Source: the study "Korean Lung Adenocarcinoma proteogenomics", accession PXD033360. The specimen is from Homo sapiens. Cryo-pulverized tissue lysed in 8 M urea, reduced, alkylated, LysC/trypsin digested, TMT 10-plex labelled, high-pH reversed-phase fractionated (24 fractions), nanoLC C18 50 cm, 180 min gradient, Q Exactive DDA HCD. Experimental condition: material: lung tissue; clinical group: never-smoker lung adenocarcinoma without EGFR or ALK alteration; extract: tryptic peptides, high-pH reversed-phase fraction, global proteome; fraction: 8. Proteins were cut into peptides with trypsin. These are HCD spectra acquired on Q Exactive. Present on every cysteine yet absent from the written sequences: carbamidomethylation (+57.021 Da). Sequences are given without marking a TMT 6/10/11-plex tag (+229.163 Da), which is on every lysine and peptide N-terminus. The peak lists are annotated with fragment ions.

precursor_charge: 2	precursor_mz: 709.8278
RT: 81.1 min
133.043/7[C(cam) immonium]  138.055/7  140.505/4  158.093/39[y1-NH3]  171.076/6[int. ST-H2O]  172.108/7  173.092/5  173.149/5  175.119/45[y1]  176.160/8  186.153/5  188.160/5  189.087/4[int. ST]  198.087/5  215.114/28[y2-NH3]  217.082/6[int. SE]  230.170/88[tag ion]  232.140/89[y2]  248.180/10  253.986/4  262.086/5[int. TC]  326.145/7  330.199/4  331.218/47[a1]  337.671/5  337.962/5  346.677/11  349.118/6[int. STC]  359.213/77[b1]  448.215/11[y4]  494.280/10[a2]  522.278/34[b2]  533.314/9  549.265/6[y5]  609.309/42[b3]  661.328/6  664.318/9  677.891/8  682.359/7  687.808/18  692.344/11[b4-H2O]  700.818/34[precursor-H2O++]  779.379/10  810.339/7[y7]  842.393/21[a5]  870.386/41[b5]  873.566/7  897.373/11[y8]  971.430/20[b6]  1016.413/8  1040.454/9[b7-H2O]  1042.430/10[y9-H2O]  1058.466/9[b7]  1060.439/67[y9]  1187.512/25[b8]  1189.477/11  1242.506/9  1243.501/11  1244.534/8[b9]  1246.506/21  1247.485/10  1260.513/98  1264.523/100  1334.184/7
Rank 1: EYSTCTSEGR
Probability: 99%
Error: +4.5 ppm
Share of listed intensity explained: 65%
Backbone bonds with an ion: 8 of 9
Protein match: Matrix metalloproteinase-9 (MMP9, P14780)
Residues: 357-366
Taxon: Homo sapiens
Observed mass: 1417.641 Da
Residues the ladder does not order: T4-C5